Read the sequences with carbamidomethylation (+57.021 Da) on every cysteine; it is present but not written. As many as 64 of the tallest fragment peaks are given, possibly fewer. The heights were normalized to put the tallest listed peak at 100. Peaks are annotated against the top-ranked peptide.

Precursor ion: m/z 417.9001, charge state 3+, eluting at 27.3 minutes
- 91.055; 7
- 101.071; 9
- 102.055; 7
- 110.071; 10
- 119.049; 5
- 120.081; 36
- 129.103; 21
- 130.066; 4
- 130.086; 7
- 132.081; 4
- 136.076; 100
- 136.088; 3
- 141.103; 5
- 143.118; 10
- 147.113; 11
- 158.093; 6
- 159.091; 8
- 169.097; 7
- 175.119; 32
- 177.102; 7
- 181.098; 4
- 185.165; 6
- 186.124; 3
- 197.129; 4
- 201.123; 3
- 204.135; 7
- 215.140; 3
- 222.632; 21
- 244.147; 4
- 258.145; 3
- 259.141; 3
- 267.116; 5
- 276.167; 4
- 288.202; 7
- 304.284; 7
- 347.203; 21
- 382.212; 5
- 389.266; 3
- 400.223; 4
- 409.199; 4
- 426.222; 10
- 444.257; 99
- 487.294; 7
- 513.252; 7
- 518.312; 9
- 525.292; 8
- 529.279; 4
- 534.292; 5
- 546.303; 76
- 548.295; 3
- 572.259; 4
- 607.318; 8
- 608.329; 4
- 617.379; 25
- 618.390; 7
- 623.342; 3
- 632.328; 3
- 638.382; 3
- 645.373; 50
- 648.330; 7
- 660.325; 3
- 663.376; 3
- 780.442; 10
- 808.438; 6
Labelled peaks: 175.119 -> y1, 276.167 -> y2, 347.203 -> y3, 444.257 -> y4, 222.632 -> y4(2+), 607.318 -> y5, 548.295 -> y9(2+), 546.303 -> b4, 645.373 -> b5, 808.438 -> b6, 158.093 -> y1-17, 259.141 -> y2-17, 529.279 -> b4-17, 389.266 -> a3, 518.312 -> a4, 617.379 -> a5, 780.442 -> a6, 141.103 -> int(PA-28), 169.097 -> int(PA), 102.055 -> E immonium, 120.081 -> F immonium, 136.076 -> Y immonium
Call: RFIEVYPATR
Match probability: 99%
Modified residues: none
Formula: C58H90N16O15
Mass error: +1.0 ppm
Explained intensity: 68%
Bond coverage: 7 of 9
Observed mass: 1250.678 Da
Order not shown by the fragments: F2-E4

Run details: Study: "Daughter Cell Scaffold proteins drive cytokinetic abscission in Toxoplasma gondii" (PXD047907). organism=Toxoplasma gondii GT1. Recorded for this sample: material: tachyzoites. Protein digestion was performed with trypsin. Mass spectrometer used: Q Exactive.